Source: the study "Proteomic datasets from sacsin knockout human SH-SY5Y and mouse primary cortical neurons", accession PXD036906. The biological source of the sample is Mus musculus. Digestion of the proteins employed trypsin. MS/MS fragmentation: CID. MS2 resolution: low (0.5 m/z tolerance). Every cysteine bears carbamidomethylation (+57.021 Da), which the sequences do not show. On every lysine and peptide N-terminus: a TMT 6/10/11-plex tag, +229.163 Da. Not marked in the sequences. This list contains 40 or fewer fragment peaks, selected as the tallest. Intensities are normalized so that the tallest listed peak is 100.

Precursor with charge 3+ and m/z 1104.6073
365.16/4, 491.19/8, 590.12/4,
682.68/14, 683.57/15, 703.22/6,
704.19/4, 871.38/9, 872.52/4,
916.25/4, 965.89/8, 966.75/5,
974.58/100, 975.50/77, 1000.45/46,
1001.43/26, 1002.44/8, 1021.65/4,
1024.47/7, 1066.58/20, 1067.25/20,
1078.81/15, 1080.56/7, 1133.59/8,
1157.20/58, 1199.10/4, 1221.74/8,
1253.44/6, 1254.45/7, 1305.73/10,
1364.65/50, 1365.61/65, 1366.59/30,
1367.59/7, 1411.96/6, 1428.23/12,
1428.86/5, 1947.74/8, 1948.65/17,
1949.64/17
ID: SVIVGWEPPAVPPGWGTVSSYNVLVDK
How sure: 90%
Formula: C150[13C]8H241N33[15N]2O42
Bond coverage: 8 of 26
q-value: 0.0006
Protein: RIMS-binding protein 2 (Rimbp2, Q80U40)
Explained peaks:
491.19 → y2
590.12 → y3
682.68 → b11^2+
703.22 → y4
871.38 → b6
872.52 → b6 M+1
965.89 → y16-NH3^2+ or y16-H2O^2+
974.58 → y16^2+
1000.45 → b7
1001.43 → b7 M+1
1024.47 → y17^2+
1199.10 → b21^2+
1364.65 → b11